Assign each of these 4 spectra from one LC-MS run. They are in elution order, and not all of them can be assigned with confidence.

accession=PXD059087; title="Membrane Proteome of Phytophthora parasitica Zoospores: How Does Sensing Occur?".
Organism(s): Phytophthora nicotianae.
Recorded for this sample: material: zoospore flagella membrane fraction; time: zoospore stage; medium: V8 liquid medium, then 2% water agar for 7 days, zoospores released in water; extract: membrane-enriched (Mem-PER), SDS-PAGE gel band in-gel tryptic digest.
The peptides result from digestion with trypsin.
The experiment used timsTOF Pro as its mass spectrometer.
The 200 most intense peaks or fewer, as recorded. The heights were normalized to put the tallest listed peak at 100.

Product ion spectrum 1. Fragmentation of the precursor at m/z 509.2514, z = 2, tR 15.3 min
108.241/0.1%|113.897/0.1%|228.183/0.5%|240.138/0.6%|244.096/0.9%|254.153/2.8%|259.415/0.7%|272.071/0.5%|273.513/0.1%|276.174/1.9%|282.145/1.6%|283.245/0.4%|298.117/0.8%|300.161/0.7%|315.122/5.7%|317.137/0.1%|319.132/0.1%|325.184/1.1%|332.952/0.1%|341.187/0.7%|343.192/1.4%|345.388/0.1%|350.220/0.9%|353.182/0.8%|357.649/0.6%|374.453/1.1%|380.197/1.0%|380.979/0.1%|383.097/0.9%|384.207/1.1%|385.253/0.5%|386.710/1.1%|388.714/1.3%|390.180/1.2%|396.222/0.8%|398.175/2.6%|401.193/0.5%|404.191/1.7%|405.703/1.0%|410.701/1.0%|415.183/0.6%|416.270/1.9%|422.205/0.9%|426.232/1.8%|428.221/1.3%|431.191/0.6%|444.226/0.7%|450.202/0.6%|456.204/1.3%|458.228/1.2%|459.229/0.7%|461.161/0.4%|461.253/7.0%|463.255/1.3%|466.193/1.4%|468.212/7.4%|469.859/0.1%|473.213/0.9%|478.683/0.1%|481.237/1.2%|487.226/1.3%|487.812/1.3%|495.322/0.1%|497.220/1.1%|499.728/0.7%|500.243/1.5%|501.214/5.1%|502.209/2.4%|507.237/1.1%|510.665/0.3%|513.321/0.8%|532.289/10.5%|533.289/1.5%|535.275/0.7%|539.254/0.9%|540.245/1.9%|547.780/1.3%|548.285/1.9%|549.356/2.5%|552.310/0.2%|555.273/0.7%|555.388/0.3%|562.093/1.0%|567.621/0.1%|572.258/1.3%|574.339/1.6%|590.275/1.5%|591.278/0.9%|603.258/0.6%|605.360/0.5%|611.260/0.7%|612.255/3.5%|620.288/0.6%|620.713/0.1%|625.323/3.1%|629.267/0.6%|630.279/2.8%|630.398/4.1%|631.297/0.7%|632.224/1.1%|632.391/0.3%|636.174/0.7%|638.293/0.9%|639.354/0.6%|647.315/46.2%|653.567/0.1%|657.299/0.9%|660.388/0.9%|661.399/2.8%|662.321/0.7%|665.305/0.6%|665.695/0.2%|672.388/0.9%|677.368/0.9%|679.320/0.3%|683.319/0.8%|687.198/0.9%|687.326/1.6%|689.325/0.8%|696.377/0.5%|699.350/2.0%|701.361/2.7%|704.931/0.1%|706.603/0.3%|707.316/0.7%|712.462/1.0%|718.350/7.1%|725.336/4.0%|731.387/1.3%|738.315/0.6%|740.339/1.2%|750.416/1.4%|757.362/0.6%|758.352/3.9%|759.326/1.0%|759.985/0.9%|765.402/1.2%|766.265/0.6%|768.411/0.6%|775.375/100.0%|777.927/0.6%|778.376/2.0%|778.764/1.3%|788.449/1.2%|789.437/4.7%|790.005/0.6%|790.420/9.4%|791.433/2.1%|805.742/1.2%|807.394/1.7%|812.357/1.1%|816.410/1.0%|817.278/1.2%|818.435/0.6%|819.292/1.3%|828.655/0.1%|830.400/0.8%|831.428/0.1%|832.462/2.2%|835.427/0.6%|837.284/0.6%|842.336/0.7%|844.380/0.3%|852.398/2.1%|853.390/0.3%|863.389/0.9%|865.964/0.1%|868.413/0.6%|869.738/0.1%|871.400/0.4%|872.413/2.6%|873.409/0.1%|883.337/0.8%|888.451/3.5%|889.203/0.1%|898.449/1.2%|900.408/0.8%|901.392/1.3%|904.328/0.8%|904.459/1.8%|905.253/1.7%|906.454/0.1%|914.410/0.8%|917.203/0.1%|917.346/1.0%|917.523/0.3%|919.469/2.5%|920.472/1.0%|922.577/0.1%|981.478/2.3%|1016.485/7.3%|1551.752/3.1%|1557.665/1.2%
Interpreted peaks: [(461.253, "y3"), (532.289, "y4"), (647.315, "y5"), (718.350, "y6"), (775.375, "y7"), (888.451, "y8"), (300.161, "b3"), (871.400, "b8"), (444.226, "y3-NH3"), (630.279, "y5-NH3"), (757.362, "y7-H2O"), (758.352, "y7-NH3"), (282.145, "b3-H2O"), (353.182, "b4-H2O"), (468.212, "b5-H2O"), (539.254, "b6-H2O"), (725.336, "b7-H2O"), (853.390, "b8-H2O"), (500.243, "precursor-H2O++"), (533.289, "y4 isotope")]
Best candidate: EIGADAWQK
Certainty: 0.90
Elemental formula: C45H68N12O15
Calculated monoisotopic mass: 1016.4927 Da
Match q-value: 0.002

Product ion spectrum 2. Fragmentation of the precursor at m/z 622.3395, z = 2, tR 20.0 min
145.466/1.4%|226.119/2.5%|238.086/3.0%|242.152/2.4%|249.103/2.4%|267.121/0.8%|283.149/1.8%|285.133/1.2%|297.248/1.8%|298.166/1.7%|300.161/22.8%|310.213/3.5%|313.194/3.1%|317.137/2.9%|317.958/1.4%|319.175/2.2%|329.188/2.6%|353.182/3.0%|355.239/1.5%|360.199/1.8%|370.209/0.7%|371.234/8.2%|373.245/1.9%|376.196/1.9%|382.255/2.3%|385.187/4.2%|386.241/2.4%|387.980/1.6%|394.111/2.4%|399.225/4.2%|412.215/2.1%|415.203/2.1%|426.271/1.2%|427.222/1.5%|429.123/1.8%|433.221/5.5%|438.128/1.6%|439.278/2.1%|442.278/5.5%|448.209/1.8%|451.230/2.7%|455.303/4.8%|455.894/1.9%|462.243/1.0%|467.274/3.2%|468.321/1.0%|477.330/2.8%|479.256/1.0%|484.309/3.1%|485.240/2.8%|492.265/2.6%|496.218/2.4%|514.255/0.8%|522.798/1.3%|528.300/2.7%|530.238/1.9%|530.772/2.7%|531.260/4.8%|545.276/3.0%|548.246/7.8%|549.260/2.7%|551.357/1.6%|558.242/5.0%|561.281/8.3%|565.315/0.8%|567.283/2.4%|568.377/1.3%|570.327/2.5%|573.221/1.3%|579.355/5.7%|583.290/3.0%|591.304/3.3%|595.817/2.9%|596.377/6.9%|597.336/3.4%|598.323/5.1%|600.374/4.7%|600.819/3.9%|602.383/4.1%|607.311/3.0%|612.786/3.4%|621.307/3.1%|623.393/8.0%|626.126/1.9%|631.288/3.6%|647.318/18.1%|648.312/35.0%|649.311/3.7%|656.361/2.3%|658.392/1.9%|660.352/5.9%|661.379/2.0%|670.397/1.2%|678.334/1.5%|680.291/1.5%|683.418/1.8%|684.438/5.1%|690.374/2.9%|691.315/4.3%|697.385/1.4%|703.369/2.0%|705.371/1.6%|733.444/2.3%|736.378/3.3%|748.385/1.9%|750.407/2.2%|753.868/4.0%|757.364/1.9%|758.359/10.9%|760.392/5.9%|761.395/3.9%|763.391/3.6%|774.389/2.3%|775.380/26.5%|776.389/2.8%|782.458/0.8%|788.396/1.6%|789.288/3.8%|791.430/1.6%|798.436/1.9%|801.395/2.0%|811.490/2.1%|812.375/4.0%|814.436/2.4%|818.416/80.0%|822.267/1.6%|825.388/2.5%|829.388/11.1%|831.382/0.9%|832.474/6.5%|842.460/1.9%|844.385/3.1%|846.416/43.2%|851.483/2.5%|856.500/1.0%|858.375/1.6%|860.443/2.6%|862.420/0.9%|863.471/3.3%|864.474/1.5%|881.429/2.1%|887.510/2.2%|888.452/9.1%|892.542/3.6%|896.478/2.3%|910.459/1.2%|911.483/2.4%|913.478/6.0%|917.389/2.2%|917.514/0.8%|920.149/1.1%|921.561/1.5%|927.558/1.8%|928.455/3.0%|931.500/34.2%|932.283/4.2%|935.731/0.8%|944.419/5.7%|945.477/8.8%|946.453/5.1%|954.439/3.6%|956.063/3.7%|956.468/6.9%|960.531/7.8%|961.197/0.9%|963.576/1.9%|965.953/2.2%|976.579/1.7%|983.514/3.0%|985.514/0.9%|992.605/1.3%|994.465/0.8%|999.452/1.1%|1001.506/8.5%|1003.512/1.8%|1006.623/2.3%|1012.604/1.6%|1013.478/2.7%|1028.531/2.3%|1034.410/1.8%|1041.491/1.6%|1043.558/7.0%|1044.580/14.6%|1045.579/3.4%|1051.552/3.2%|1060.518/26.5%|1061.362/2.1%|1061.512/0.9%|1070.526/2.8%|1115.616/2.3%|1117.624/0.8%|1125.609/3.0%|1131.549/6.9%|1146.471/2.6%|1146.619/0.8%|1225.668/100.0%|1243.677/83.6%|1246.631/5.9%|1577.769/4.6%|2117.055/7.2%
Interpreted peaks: no ion series assigned
Best candidate: unassigned

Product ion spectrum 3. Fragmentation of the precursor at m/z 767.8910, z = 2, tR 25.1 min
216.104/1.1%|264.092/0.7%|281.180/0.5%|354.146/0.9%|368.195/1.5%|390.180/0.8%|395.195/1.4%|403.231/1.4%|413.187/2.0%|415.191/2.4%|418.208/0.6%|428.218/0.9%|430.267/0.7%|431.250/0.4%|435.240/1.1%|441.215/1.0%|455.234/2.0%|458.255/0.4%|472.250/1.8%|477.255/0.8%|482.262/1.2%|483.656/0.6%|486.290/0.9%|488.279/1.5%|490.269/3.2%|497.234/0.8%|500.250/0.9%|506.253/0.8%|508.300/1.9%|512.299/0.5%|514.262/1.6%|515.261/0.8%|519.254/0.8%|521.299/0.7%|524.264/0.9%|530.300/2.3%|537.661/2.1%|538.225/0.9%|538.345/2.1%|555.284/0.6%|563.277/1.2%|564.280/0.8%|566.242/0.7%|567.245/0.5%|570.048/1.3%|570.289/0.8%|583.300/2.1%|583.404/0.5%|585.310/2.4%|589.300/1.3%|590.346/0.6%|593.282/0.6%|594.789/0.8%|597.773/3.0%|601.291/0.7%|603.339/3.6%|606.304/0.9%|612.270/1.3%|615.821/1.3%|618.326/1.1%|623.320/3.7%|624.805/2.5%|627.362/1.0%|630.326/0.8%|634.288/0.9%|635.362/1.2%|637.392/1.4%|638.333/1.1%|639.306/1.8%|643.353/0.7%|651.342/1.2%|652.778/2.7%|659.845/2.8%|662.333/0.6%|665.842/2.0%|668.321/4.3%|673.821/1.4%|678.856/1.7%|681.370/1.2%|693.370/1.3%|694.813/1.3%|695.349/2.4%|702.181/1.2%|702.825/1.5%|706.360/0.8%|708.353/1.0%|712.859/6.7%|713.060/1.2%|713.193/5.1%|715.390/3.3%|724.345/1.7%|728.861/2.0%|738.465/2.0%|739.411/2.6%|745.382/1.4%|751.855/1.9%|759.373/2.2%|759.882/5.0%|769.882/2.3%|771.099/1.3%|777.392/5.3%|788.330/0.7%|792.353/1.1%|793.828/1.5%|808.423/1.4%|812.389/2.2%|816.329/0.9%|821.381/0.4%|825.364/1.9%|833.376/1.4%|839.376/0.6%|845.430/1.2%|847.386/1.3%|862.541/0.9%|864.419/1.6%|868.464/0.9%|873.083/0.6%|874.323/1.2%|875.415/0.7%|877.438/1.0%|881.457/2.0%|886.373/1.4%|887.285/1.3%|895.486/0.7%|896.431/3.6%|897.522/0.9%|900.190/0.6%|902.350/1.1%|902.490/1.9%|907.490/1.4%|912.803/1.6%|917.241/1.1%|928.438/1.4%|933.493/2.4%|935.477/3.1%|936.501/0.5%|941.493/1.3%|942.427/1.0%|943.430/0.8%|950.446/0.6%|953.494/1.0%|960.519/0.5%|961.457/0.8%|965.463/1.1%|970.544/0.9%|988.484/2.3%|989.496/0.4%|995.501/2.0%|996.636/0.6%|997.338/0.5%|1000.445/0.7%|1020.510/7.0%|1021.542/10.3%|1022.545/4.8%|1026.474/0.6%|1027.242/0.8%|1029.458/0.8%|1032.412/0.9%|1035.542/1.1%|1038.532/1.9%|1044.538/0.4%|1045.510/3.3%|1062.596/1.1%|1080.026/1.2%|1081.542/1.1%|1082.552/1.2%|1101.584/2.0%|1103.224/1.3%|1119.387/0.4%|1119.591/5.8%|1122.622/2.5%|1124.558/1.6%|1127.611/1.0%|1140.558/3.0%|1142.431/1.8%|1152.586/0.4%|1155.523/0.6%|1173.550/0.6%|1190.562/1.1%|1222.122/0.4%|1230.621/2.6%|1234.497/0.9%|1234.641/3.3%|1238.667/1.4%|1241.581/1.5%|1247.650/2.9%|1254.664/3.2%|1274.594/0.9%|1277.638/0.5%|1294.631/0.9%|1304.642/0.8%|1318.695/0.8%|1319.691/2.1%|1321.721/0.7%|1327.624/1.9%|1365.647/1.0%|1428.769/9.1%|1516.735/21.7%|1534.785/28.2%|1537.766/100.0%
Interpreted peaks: no ion series assigned
Best candidate: unknown

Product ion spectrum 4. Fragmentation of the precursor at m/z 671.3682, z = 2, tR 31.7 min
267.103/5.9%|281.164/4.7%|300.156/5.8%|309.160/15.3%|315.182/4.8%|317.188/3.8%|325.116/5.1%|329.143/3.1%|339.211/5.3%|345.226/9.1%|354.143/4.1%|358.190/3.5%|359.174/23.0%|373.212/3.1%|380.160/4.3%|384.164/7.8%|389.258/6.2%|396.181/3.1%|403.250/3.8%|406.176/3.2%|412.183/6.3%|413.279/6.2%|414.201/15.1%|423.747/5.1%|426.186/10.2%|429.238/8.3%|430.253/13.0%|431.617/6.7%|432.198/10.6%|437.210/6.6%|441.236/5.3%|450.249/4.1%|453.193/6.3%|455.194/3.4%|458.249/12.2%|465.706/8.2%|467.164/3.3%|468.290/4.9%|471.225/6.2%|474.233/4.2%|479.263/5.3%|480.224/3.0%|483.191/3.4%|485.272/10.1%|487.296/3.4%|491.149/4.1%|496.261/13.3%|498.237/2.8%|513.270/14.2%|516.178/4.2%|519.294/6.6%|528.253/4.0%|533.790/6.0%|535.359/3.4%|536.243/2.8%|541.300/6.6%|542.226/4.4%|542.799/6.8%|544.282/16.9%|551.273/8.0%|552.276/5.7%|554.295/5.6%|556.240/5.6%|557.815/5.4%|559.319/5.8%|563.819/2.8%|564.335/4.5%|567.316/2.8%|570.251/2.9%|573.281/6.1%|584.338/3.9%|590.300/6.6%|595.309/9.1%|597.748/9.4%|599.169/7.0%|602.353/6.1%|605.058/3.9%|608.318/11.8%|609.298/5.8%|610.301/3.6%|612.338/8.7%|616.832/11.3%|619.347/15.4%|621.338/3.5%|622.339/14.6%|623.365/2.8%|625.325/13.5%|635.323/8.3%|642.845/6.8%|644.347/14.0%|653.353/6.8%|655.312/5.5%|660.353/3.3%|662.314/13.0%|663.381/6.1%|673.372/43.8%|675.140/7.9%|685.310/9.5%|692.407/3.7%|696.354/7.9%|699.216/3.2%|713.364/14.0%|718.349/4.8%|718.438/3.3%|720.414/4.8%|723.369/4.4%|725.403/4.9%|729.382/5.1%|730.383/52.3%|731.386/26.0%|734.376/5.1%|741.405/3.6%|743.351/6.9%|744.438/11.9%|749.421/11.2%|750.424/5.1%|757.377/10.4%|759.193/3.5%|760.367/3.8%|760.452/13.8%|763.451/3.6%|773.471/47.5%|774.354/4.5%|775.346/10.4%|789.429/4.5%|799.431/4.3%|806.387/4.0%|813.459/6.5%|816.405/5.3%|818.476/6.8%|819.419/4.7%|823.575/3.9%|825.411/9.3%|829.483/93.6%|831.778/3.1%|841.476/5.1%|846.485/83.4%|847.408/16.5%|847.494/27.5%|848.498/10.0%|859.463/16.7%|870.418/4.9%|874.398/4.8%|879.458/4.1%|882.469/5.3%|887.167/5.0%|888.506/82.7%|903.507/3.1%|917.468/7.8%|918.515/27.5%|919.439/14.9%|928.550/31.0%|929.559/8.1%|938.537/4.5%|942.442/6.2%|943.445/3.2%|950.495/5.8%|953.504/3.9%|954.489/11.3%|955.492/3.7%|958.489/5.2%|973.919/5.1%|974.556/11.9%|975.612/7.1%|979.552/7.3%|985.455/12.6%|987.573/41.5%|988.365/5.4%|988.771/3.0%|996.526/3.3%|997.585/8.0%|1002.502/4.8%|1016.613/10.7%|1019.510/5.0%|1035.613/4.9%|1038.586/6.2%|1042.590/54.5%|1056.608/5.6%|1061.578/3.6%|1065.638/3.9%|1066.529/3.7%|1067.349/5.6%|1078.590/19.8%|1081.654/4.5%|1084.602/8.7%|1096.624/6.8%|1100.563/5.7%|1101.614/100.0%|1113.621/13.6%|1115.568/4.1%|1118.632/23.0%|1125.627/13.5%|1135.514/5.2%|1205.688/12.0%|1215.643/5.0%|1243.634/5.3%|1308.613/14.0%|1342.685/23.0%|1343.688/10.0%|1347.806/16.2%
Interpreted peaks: [(602.353, "y5"), (829.483, "y7"), (928.550, "y8"), (1042.590, "y9"), (1113.621, "y10"), (300.156, "b3"), (414.201, "b4"), (513.270, "b5"), (612.338, "b6"), (953.504, "b9"), (584.338, "y5-H2O"), (595.309, "b6-NH3"), (723.369, "b7-NH3"), (485.272, "a5"), (929.559, "y8 isotope")]
Best candidate: DLANVVQNVEIK
Certainty: 0.75
Other candidates: none of these, probability 0.25